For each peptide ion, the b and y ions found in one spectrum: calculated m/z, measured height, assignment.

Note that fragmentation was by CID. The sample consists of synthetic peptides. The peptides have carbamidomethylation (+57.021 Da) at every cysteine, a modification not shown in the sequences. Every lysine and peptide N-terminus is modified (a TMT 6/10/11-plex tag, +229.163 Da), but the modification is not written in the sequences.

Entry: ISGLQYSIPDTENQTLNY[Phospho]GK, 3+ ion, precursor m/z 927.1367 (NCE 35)
844.890,1000 <y_12²⁺>
1091.630,660 <b_8>
790.370,160 <y_4>
891.514,110 <b_6>
903.454,90 <y_5>
1004.502,90 <y_6>
433.297,80 <y_2>
901.432,70 <y_13²⁺>
676.327,60 <y_3>
978.546,60 <b_7>
376.276,50 <y_1>
728.450,50 <b_5>
1090.509,50 <y_16²⁺>
1688.773,50 <y_12>
1175.562,40 <y_18²⁺>
623.805,30 <y_8²⁺>
738.850,30 <y_10²⁺>
1147.051,30 <y_17²⁺>
502.754,20 <y_6²⁺>
600.392,20 <b_4>
796.364,20 <y_11²⁺>
1026.480,20 <y_15²⁺>
1246.603,20 <y_8>
1303.710,20 <b_10>
1533.800,20 <b_12>
1647.843,20 <b_13>
452.231,10 <y_5²⁺>
487.308,10 <b_3>
566.784,10 <y_7²⁺>
688.326,10 <y_9²⁺>
944.948,10 <y_14²⁺>
1219.078,10 <y_19²⁺>

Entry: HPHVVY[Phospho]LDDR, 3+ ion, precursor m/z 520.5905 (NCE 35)
635.813,1000 <b_8²⁺>
290.146,620 <y_2>
367.229,490 <b_1>
301.174,460 <b_3²⁺>
350.708,410 <b_4²⁺>
693.326,370 <b_9²⁺>
860.355,310 <y_6>
597.271,280 <y_9²⁺>
400.242,230 <b_5²⁺>
601.341,200 <b_3>
761.287,200 <y_5>
175.119,150 <y_1>
959.423,150 <y_7>
480.215,120 <y_7²⁺>
578.299,70 <b_7²⁺>
700.409,60 <b_4>
430.681,40 <y_6²⁺>
799.478,40 <b_5>
405.173,30 <y_3>
464.282,20 <b_2>
548.745,20 <y_8²⁺>

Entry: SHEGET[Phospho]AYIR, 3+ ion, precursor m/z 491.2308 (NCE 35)
454.261,1000 <b_2>
451.266,980 <y_3>
385.188,870 <b_5²⁺>
522.303,770 <y_4>
292.156,400 <b_3²⁺>
320.666,300 <b_4²⁺>
475.695,210 <b_6²⁺>
288.203,200 <y_2>
578.245,180 <y_9²⁺>
592.745,180 <b_8²⁺>
175.119,150 <y_1>
227.634,150 <b_2²⁺>
583.304,150 <b_3>
649.287,120 <b_9²⁺>
509.716,110 <y_8²⁺>
511.213,90 <b_7²⁺>
317.202,70 <b_1>
445.194,70 <y_7²⁺>
703.317,70 <y_5>
889.382,70 <y_7>
640.325,60 <b_4>
416.684,30 <y_6²⁺>
769.368,20 <b_5>
832.360,20 <y_6>
226.137,10 <y_3²⁺>
1018.424,10 <y_8>

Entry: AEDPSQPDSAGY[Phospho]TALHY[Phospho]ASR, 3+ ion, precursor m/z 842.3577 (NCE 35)
545.277,1000 <b_3>
990.898,540 <y_17²⁺>
857.420,510 <b_6>
729.362,340 <b_5>
728.787,330 <y_12²⁺>
826.361,330 <y_6>
713.277,290 <y_5>
786.300,290 <y_13²⁺>
942.372,220 <y_16²⁺>
1069.500,190 <b_8>
1527.620,190 <b_12>
576.218,170 <y_4>
685.271,170 <y_11²⁺>
649.752,160 <y_10²⁺>
998.445,160 <y_8>
621.241,150 <y_9²⁺>
430.250,130 <b_2>
897.398,130 <y_7>
1298.497,120 <y_10>
1227.569,100 <b_10>
834.826,90 <y_14²⁺>
1132.461,90 <b_18²⁺>
1156.532,90 <b_9>
1175.977,90 <b_19²⁺>
898.856,80 <y_15²⁺>
975.428,70 <b_16²⁺>
1048.411,70 <y_18²⁺>
1096.943,70 <b_17²⁺>
357.142,60 <y_5²⁺>
499.726,60 <y_8²⁺>
301.207,50 <b_1>
1369.534,50 <y_11>
333.188,40 <y_3>
642.330,40 <b_4>
1456.566,40 <y_12>
449.203,30 <y_7²⁺>
954.473,30 <b_7>
1241.475,30 <y_9>
1284.591,30 <b_11>
1668.646,30 <y_14>
413.684,20 <y_6²⁺>
1112.933,20 <y_19²⁺>
1571.593,20 <y_13>

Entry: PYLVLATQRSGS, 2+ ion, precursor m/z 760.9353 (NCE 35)
702.439,1000 <b_4>
603.370,816 <b_3>
815.523,776 <b_5>
819.432,697 <y_8>
636.387,684 <b_9²⁺>
918.500,671 <y_9>
886.560,540 <b_6>
706.348,513 <y_7>
708.414,513 <b_11²⁺>
490.286,408 <b_2>
1031.584,342 <y_10>
679.903,316 <b_10²⁺>
635.311,276 <y_6>
987.608,184 <b_7>
1194.648,118 <y_11>
1115.666,66 <b_8>
406.204,53 <y_4>
534.263,53 <y_5>
516.296,39 <y_10²⁺>

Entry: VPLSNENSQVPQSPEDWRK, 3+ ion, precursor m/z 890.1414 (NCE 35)
1371.722,1000 <y_9>
359.732,972 <y_3²⁺>
686.365,944 <y_9²⁺>
718.456,556 <y_3>
329.239,528 <b_1>
1297.695,500 <b_10>
869.493,417 <b_6>
376.276,250 <y_1>
539.375,222 <b_3>
1198.627,222 <b_9>
1059.578,194 <y_6>
1950.961,194 <b_16>
900.466,167 <y_13²⁺>
1146.610,167 <y_7>
573.809,139 <y_7²⁺>
735.899,139 <y_10²⁺>
740.450,139 <b_5>
530.293,111 <y_6²⁺>
626.407,111 <b_4>
833.483,111 <y_4>
843.444,111 <y_12²⁺>
983.536,111 <b_7>
417.245,83 <y_4²⁺>
1070.568,83 <b_8>
1470.790,56 <y_10>
426.291,28 <b_2>
532.377,28 <y_2>
637.838,28 <y_8²⁺>
799.928,28 <y_11²⁺>

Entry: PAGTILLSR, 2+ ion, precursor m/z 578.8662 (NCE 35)
782.497,1000 <b_6>
669.413,810 <b_5>
556.329,610 <b_4>
895.581,500 <b_7>
759.472,430 <y_7>
982.613,410 <b_8>
830.509,250 <y_8>
398.260,220 <b_2>
175.119,130 <y_1>
244.663,130 <y_4²⁺>
455.282,110 <b_3>
702.451,110 <y_6>
488.319,90 <y_4>
601.403,90 <y_5>
375.235,60 <y_3>
262.151,50 <y_2>
327.223,20 <b_1>

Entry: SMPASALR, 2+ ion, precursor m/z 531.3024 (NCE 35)
774.402,1000 <b_6>
614.362,740 <y_6>
887.486,690 <b_7>
448.243,480 <b_2>
703.365,370 <b_5>
175.119,360 <y_1>
317.202,330 <b_1>
745.403,330 <y_7>
616.333,250 <b_4>
359.240,50 <y_3>
288.203,40 <y_2>
446.272,40 <y_4>
545.295,20 <b_3>
259.158,10 <y_5²⁺>
307.685,10 <y_6²⁺>

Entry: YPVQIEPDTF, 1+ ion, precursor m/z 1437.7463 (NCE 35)
959.540,1000 <b_6>
1171.620,540 <b_8>
717.413,340 <b_4>
830.497,340 <b_5>
1045.520,170 <y_9>
1272.667,140 <b_9>
589.355,80 <b_3>
479.214,20 <y_4>
490.286,20 <b_2>
1056.593,20 <b_7>

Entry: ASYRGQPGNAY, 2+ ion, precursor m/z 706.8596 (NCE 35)
580.804,1000 <b_9²⁺>
892.484,660 <b_6>
521.235,600 <y_5>
616.323,590 <b_10²⁺>
446.746,300 <b_6²⁺>
1112.512,290 <y_10>
523.783,190 <b_8²⁺>
764.425,170 <b_5>
301.207,120 <b_1>
551.303,120 <b_3>
388.239,100 <b_2>
495.272,100 <b_7²⁺>
1025.480,100 <y_9>
1046.558,70 <b_8>
862.417,60 <y_8>
1160.601,50 <b_9>
382.716,30 <b_5²⁺>
649.294,30 <y_6>
253.118,20 <y_2>
367.161,20 <y_3>
424.183,20 <y_4>
707.404,20 <b_4>
1231.638,20 <b_10>

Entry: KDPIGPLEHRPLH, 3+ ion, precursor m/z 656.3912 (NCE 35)
351.731,1000 <b_2²⁺>
1265.711,240 <y_11>
702.455,140 <b_2>
633.359,110 <y_11²⁺>
906.548,90 <b_12²⁺>
456.800,80 <b_4²⁺>
485.310,70 <b_5²⁺>
590.379,60 <b_7²⁺>
522.315,50 <y_4>
528.291,50 <y_9²⁺>
1055.574,50 <y_9>
294.218,30 <b_1²⁺>
659.374,30 <y_5>
801.480,30 <b_10²⁺>
366.214,20 <y_3>
400.258,20 <b_3²⁺>
499.780,20 <y_8²⁺>
723.429,20 <b_9²⁺>
912.592,20 <b_4>
998.553,20 <y_8>
533.837,10 <b_6²⁺>
587.428,10 <b_1>
788.416,10 <y_6>
901.500,10 <y_7>
969.613,10 <b_5>

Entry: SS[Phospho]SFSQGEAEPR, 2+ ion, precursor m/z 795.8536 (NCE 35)
272.172,1000 <y_2>
1107.506,880 <y_10>
1319.535,740 <b_10>
786.374,700 <y_7>
472.251,390 <y_4>
873.406,350 <y_8>
658.315,320 <y_6>
1119.456,290 <b_8>
1020.474,220 <y_9>
718.301,180 <b_4>
484.201,150 <b_2>
317.202,120 <b_1>
1190.493,120 <b_9>
601.294,100 <y_5>
933.392,90 <b_6>
1416.588,70 <b_11>
401.214,60 <y_3>
1274.505,50 <y_11>
571.233,40 <b_3>
637.756,40 <y_11²⁺>
990.413,40 <b_7>
805.333,30 <b_5>
393.691,20 <y_7²⁺>
437.207,20 <y_8²⁺>
510.741,10 <y_9²⁺>
554.257,10 <y_10²⁺>

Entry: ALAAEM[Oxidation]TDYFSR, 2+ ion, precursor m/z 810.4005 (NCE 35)
572.283,1000 <y_4>
1048.518,530 <b_8>
685.408,200 <b_5>
485.328,180 <b_3>
414.291,160 <b_2>
301.207,130 <b_1>
556.366,130 <b_4>
1135.472,120 <y_9>
788.357,110 <y_6>
1206.510,110 <y_10>
935.393,90 <y_7>
1319.594,80 <y_11>
1211.582,70 <b_9>
1064.435,60 <y_8>
687.310,50 <y_5>
832.444,40 <b_6>
1358.650,30 <b_10>
1445.682,30 <b_11>
409.219,20 <y_3>
603.758,20 <y_10²⁺>
660.300,20 <y_11²⁺>
933.491,20 <b_7>